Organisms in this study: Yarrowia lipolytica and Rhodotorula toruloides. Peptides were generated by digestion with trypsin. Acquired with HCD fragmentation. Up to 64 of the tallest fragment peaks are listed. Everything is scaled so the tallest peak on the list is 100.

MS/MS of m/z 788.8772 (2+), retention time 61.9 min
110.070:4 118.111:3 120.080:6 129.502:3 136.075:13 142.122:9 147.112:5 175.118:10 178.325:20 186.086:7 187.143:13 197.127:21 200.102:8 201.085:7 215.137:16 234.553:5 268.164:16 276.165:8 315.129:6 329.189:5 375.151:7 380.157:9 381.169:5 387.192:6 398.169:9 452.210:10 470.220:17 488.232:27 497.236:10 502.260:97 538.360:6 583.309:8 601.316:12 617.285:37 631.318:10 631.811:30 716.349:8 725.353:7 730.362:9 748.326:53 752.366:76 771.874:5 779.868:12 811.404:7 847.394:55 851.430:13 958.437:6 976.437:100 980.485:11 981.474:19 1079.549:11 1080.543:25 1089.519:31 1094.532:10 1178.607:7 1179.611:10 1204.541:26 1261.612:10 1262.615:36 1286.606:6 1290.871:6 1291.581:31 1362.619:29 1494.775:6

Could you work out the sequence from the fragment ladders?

The neutral mass calculated from the precursor m/z 788.8772 and charge 2+ is 1575.740 Da.

Starting from water plus a proton (19.018), the y series reads from the C-terminus:
y1 175.118: +156.100 = R
y2 276.165: +101.047 = T
y4 502.260: +226.095 = a gap that may be E + P (this step gives no order)
y5 617.285: +115.025 = D
y6 748.326: +131.041 = M
y7 847.394: +99.068 = V
y8 976.437: +129.043 = E
y9 1089.519: +113.082 = L/I
y10 1204.541: +115.022 = D
y11 1291.581: +87.040 = S
y12 1362.619: +71.038 = A
Difference between MH+ and the last y ion: 214.13 = a gap that may be L/I + T (this step gives no order)

The b series goes from the N-terminus, and its starting value is a proton (1.007):
b2 215.137: +214.130 = a gap that may be L/I + T (this step gives no order)
b ion 488.232: +273.095 = a gap that may be S + W (this step gives no order)
b ion 601.316: +113.084 = L/I
b ion 730.362: +129.046 = E

Together the steps give <214.130>ASDLEVMD<226.095>TR, with each open stretch written as its mass. Mass does not tell L from I, so L stands for either.

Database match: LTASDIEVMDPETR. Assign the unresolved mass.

214.130: LT, 214.132 by calculation
226.095: PE, 226.095 by calculation
Its calculated mass is 1575.745 Da, and the precursor gives 1575.740.

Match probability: 0.99
Assignments: 175.118 = y1; 187.143 = a2; 197.127 = b2-H2O; 215.137 = b2; 268.164 = b3-H2O; 276.165 = y2; 375.151 = internal TASD; 470.220 = b5-H2O; 488.232 = b5; 502.260 = y4; 583.309 = b6-H2O; 601.316 = b6; 617.285 = y5; 730.362 = b7; 748.326 = y6; 779.868 = precursor-H2O 2+; 847.394 = y7; 976.437 = y8; 1089.519 = y9; 1204.541 = y10; 1291.581 = y11; 1362.619 = y12